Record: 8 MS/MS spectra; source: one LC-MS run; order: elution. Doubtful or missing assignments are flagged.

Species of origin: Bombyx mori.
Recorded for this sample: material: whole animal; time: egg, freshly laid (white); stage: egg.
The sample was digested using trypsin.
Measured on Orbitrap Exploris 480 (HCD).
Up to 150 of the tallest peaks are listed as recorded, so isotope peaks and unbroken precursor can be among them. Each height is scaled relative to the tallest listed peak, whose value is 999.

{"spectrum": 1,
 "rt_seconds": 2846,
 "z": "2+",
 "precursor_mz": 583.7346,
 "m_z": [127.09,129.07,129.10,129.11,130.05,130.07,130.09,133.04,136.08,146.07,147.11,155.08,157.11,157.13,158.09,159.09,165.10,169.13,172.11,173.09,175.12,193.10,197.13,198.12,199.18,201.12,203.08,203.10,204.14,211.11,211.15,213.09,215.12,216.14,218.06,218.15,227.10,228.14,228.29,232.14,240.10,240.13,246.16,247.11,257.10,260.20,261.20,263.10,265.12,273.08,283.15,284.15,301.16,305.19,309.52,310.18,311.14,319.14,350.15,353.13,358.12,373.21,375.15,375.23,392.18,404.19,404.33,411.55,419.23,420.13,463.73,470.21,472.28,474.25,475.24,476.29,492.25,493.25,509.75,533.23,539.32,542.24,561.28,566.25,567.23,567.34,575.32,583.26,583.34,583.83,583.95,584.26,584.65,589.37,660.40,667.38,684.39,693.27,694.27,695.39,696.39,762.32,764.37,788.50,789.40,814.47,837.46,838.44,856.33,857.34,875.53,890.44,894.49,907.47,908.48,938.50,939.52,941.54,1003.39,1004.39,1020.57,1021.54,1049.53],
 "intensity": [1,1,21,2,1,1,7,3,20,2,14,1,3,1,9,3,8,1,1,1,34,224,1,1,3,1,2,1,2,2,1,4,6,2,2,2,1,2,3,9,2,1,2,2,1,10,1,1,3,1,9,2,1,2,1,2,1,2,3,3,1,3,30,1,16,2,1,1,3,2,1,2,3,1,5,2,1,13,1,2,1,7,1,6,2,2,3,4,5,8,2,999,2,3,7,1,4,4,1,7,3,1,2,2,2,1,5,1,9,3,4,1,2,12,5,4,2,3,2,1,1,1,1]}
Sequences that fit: {"YFYC[Carbamidomethyl]EGGDR": "85%", "something else": "15%"}
Modifications: carbamidomethylation on C4
Mass error: +4.1 ppm
Matched intensity: 6%
Protein: Chitin-binding type-2 domain-containing protein (101740021, A0A8R2LUD6)
Ions assigned: 175.12: y1+, 404.19: y4+, 533.23: y5+, 693.27: y6+, 856.33: y7+, 1003.39: y8+, 311.14: b2+, 157.11: y1-H2O+, 158.09: y1-NH3+, 283.15: a2+, 129.11: imm(R), 133.04: imm(C(cam)), 136.08: imm(Y), 284.15: a2+ isotope, 694.27: y6+ isotope, 857.34: y7+ isotope, 1004.39: y8+ isotope

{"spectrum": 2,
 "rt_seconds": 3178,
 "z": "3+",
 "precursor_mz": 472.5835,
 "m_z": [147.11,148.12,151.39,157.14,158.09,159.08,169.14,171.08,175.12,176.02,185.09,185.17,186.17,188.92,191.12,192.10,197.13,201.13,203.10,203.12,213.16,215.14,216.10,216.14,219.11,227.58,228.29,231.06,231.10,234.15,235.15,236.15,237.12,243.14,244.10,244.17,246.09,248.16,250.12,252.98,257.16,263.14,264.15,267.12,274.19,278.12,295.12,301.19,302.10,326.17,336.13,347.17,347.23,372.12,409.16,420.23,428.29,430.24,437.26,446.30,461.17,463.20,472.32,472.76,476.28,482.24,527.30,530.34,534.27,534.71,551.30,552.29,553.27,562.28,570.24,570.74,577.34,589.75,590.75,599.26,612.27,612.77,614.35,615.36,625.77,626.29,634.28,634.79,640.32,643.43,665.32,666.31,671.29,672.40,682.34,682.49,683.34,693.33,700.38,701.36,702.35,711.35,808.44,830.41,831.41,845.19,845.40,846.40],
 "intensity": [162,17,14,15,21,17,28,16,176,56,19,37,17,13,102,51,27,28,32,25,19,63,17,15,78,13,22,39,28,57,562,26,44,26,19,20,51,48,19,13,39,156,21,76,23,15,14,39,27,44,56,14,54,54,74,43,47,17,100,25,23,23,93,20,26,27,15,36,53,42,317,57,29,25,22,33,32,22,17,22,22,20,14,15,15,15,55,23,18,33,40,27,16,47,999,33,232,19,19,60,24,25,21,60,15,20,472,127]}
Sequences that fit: {"SGSHLASAQMVLSK": "90%"}
Modifications: none
Mass error: +3.4 ppm
Matched intensity: 9%
Ions assigned: 147.11: y1+, 234.15: y2+, 347.23: y3+, 446.30: y4+, 577.34: y5+, 482.24: b5+, 553.27: b6+, 640.32: b7+, 711.35: b8+, 428.29: y4-H2O+, 215.14: y4-NH3++, 693.33: b8-H2O+, 347.17: b8-H2O++, 148.12: y1+ isotope

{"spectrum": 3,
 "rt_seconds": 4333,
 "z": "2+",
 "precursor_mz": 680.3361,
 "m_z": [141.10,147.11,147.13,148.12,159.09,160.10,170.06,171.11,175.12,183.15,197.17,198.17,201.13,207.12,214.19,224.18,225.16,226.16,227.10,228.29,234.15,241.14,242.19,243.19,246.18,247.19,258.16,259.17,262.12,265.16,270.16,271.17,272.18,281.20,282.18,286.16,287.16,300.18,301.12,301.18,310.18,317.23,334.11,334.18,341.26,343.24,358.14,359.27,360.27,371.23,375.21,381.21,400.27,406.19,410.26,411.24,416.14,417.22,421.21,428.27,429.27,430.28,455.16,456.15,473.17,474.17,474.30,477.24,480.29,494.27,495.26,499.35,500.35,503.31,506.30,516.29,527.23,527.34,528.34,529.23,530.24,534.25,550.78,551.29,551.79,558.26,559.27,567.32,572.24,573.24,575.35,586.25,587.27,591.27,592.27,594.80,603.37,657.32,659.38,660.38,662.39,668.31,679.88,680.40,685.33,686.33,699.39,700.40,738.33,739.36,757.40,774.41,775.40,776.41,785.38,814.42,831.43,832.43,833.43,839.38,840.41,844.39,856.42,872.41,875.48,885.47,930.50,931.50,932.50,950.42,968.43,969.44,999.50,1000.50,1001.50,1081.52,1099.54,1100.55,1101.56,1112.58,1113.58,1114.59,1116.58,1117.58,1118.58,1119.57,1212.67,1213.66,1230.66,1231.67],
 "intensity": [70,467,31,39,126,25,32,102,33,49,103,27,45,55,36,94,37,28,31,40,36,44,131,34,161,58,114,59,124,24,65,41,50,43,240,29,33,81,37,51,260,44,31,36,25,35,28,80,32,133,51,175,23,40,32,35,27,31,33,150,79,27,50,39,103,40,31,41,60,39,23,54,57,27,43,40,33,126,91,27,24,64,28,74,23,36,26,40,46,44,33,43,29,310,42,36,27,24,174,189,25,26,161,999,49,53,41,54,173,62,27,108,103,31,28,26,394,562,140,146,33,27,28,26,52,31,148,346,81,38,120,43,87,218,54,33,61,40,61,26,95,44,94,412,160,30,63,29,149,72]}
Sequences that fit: no peptide assigned

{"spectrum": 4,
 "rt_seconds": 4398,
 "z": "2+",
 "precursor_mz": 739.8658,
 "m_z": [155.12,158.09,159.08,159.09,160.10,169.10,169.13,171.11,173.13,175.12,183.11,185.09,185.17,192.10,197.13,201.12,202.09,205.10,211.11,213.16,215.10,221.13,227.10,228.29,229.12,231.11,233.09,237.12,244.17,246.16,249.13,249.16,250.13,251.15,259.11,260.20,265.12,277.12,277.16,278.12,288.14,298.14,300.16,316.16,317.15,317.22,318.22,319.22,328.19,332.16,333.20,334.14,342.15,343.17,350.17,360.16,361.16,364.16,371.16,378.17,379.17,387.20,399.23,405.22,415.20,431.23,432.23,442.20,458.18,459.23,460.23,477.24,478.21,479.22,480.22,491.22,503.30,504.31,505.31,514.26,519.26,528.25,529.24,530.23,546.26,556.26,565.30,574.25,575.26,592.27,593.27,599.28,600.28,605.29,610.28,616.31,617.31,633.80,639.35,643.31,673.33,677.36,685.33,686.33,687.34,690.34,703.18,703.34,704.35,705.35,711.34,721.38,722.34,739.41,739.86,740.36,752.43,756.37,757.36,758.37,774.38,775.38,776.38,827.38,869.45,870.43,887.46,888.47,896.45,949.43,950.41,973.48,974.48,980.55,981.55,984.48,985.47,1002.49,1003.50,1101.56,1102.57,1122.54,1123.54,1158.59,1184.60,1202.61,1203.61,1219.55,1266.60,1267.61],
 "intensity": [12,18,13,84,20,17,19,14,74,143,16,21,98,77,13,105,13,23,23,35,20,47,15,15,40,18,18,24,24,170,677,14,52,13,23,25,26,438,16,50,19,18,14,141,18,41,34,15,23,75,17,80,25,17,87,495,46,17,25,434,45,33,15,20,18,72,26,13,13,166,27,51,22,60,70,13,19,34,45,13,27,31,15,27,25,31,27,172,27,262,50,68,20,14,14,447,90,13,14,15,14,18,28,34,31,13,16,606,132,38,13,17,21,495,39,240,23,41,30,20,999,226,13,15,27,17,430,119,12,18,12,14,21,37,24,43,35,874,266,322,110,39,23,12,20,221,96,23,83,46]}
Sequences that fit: no reliable match

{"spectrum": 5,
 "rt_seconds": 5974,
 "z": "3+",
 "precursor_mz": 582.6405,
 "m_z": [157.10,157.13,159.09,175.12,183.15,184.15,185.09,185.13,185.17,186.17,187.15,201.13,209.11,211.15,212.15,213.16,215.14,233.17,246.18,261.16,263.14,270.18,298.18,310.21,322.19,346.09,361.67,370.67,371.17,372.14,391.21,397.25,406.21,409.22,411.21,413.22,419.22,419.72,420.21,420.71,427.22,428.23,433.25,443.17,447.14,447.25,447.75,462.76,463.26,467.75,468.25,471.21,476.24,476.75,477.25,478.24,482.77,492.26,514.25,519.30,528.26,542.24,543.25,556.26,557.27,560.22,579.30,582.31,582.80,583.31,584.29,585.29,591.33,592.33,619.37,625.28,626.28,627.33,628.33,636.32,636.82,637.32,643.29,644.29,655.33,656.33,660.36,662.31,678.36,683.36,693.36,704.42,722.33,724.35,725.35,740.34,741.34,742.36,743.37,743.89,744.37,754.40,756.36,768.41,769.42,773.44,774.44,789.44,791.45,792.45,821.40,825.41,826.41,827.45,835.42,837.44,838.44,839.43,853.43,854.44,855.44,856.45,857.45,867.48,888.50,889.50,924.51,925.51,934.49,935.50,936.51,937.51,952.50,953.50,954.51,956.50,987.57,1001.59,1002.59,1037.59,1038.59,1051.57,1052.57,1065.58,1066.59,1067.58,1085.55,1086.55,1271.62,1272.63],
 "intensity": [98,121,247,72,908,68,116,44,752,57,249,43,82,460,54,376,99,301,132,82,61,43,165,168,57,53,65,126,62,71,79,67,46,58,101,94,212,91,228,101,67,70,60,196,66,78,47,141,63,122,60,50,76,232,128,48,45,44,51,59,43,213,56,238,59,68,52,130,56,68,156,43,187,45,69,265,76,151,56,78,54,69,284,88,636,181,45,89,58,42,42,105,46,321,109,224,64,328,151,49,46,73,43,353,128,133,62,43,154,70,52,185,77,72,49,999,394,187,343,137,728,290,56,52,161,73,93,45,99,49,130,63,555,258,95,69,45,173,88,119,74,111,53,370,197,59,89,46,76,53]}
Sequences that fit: no peptide assigned

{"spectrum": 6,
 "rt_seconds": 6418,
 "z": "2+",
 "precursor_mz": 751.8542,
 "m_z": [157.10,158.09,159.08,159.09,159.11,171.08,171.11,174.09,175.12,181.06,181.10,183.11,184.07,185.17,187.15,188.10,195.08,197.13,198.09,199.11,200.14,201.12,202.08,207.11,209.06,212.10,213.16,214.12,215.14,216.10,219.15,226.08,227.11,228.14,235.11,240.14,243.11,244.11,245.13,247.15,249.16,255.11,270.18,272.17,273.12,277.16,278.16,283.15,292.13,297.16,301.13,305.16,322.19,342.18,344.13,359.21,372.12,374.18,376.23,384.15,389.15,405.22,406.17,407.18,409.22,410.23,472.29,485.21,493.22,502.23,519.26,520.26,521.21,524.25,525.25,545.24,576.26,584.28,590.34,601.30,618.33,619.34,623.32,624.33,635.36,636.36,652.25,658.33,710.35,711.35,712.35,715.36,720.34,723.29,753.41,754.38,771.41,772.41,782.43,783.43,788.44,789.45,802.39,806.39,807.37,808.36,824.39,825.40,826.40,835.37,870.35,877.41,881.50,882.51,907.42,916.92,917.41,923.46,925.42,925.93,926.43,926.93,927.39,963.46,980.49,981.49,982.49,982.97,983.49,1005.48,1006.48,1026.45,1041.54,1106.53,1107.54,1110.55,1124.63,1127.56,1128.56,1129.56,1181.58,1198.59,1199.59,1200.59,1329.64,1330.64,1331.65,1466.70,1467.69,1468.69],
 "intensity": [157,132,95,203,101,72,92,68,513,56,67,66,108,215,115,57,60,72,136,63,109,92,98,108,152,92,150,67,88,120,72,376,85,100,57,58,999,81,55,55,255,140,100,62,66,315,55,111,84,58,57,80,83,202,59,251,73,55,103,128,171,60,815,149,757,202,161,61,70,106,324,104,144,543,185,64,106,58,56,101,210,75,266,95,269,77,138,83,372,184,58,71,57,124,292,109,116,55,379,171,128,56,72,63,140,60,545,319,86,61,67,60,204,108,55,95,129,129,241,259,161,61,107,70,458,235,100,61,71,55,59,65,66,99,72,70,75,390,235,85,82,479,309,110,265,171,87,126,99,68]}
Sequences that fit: no peptide assigned

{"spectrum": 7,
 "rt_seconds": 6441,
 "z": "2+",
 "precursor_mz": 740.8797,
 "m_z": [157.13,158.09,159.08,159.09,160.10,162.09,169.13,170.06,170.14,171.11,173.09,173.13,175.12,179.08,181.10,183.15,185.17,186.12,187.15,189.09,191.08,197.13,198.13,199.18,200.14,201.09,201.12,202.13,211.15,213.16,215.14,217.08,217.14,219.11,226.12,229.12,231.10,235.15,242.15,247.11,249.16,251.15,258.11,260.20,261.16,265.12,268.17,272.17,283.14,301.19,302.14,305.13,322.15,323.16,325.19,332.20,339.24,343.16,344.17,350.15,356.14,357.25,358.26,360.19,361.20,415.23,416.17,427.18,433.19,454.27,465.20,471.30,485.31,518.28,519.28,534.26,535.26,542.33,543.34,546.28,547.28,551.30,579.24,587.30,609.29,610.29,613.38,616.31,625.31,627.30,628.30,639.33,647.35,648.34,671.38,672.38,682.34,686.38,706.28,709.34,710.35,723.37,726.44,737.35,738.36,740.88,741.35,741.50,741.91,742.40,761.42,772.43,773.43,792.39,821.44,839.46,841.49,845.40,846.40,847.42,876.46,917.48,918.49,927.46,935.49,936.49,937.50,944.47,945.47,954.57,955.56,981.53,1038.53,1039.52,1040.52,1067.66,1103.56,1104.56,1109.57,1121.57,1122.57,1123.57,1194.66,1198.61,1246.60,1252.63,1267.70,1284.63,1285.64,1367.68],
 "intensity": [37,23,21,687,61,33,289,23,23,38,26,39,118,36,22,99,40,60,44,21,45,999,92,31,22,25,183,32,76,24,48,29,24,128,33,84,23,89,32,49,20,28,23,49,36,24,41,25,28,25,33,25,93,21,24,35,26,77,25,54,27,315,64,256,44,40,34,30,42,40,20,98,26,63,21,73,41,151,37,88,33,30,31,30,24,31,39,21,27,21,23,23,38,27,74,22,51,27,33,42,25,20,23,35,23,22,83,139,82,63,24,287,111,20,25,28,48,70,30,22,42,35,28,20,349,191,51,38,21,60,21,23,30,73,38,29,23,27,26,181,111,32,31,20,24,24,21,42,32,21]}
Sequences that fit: not identified

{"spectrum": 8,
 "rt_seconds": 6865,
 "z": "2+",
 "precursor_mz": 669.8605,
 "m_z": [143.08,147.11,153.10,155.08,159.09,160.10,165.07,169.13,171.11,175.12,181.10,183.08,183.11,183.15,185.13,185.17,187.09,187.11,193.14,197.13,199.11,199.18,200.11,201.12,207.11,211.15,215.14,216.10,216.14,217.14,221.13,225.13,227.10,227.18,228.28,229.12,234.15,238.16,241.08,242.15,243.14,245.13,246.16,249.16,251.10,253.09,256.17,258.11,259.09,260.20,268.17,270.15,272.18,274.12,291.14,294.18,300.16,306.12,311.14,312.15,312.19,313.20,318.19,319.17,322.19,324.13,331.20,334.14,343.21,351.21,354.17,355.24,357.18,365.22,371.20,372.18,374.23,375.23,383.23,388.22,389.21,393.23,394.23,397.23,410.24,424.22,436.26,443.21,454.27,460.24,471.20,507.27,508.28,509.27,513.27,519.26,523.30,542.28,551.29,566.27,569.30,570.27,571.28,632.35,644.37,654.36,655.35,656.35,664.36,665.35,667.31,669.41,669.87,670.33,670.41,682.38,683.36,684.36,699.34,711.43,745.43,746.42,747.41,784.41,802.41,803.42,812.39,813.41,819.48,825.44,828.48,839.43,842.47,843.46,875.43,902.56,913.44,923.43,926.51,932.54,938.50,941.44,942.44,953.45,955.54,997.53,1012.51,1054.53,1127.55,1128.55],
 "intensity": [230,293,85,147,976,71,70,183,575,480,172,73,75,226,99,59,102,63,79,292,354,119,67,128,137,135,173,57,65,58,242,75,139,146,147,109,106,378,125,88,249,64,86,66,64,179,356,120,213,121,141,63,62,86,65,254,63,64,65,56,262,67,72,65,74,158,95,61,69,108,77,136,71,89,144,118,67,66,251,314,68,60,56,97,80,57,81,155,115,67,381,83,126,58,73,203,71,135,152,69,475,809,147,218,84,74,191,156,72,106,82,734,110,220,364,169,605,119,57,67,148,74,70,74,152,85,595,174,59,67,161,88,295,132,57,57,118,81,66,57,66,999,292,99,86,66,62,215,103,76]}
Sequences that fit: {"QGRRGQAGGQAPR": "35%", "something else": "65%"}
Ions assigned: 175.12: y1+, 272.18: y2+, 343.21: y3+, 784.41: y8+, 997.53: y10+, 683.36: b6+, 665.35: b6-H2O+, 684.36: b6+ isotope